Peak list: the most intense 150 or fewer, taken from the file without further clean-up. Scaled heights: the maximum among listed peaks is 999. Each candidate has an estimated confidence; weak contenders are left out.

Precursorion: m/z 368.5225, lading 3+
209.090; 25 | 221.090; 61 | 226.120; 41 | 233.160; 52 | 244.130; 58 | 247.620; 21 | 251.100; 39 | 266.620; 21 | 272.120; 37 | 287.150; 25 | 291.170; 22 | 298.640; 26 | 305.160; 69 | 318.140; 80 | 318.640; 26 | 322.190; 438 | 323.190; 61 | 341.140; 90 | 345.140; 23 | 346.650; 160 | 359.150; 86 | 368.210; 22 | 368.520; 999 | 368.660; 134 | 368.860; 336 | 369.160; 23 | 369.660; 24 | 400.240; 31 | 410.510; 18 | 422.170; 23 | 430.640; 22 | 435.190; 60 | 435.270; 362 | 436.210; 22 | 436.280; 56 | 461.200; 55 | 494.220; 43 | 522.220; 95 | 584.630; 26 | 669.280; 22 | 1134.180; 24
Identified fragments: 322.19 (y2 +FR) | 435.27 (y3 +L) | 244.13 (b2 +DK) | 359.15 (b3 +D) | 522.22 (b4 +Y) | 669.28 (b5 +F) | 305.16 (y2-NH3) | 226.12 (b2-H2O) | 341.14 (b3-H2O) | 494.22 (a4) | 368.52 (precursor+++) | 323.19 (y2 13C)
Best hit: DKDYFLFR (confidence 0.99)
Formula: C53H74N12O14; Monoisotopic mass: 1102.5447 Da; Mass error: +0.8 ppm; Share of listed intensity explained: 61%; Backbone bonds with an ion: 5 of 7; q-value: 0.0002; Observed mass: 1102.546 Da; Stretches of unproven order: D1-K2, F7-R8

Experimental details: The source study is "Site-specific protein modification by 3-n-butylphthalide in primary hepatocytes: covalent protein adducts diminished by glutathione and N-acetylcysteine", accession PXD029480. Source organism: Rattus norvegicus. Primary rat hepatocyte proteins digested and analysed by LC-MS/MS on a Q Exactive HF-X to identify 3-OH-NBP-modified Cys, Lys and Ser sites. Protease used: trypsin. These spectra were measured on Q Exactive HF-X.